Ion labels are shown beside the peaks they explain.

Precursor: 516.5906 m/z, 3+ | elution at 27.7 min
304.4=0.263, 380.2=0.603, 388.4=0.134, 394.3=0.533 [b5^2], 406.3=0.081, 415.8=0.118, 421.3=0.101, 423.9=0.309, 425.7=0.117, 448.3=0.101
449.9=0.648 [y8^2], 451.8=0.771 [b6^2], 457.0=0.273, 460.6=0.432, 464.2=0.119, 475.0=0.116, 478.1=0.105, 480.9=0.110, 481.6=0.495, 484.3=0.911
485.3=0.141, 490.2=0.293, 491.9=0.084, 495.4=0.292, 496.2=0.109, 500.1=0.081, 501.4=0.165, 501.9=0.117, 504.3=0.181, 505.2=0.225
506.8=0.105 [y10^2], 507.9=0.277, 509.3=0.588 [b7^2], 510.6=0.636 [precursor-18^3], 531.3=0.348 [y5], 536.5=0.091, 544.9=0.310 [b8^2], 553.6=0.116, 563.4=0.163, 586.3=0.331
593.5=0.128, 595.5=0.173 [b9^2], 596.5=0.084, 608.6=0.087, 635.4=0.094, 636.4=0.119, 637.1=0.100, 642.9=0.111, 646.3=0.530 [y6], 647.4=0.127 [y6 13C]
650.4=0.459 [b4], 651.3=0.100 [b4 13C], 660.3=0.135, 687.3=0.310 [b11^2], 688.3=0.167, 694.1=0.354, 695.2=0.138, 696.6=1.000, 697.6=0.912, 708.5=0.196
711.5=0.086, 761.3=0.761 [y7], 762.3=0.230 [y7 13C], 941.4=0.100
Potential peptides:
- [TMTpro]-C[Carbamidomethyl]AGGHDDATLAR, 99%
Monoisotopic mass: 1546.7483 Da | Precursor mass error: +1.1 ppm | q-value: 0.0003 | From protein: DNA ligase 3 (Lig3, P97386) | Residues: 734-745 | Protein's organism: Mus musculus | Neutral mass: 1546.750 Da | Residues whose order the peaks leave open: C1-A2, L10-A11

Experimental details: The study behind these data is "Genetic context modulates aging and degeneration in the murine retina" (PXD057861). Species: Mus musculus. Conditions of this sample: material: retina; mixed conditions: nine mouse strains at 4, 12 and 18 months, both sexes, plus pooled carrier channel. Digestion: trypsin. The mass spectrometer used was Orbitrap Eclipse, with CID as the fragmentation method. Fragment masses are of low resolution, good to about 0.5 m/z.